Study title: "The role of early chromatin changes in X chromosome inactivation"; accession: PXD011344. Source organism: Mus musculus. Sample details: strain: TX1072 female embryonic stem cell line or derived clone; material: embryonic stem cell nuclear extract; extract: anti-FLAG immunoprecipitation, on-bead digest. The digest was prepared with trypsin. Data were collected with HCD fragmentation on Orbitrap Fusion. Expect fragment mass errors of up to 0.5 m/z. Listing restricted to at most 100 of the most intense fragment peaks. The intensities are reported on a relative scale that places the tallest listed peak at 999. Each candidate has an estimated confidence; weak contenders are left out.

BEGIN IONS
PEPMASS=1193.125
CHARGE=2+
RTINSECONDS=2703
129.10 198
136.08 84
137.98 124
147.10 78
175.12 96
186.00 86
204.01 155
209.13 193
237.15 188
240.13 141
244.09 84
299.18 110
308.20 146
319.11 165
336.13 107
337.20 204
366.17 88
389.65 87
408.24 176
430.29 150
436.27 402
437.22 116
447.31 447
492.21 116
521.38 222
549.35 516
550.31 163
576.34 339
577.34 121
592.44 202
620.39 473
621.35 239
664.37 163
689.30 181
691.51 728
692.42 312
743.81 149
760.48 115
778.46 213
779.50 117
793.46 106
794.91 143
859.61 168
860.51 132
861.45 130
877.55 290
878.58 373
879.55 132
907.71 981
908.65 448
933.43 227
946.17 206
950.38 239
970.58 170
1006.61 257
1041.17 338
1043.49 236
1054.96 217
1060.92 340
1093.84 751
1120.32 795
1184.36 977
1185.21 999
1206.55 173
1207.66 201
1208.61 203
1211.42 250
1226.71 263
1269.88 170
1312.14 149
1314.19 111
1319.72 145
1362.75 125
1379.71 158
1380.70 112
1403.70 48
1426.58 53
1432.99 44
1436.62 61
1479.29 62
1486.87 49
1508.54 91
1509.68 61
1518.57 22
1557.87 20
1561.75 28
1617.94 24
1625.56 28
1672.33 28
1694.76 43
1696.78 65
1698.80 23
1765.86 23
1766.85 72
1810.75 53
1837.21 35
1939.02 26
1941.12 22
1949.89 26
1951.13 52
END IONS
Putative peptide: KAHVLAASVEQATENFLEKGDK
How sure: confident, 99%
Monoisotopic mass: 2384.2336 Da | Share of listed intensity explained: 52% | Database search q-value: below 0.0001 | Protein match: Catenin alpha-1 (Ctnna1, P26231) | Species: Mus musculus
Peak annotations: 129.10 y1-H2O, 147.10 y1, 244.09 y2-H2O, 319.11 y3, 337.20 b3, 408.24 a4, 430.29 y4-NH3, 436.27 b4, 437.22 b4 isotope, 447.31 y4, 521.38 a5, 549.35 b5, 550.31 b5 isotope, 576.34 y5, 577.34 y5 isotope, 592.44 a6, 620.39 b6, 621.35 b6 isotope, 689.30 y6, 691.51 b7, 692.42 b7 isotope, 760.48 b8-H2O, 778.46 b8, 779.50 b8 isotope, 859.61 b9-H2O, 877.55 b9, 933.43 y8-NH3, 950.38 y8, 1006.61 b10, 1093.84 y20(2+), 1120.32 b21(2+) or y21-H2O(2+), 1184.36 precursor-H2O(2+), 1362.75 y12-NH3, 1379.71 y12, 1380.70 y12 isotope, 1694.76 y15, 1696.78 b16, 1765.86 y16, 1939.02 b18, 1949.89 y18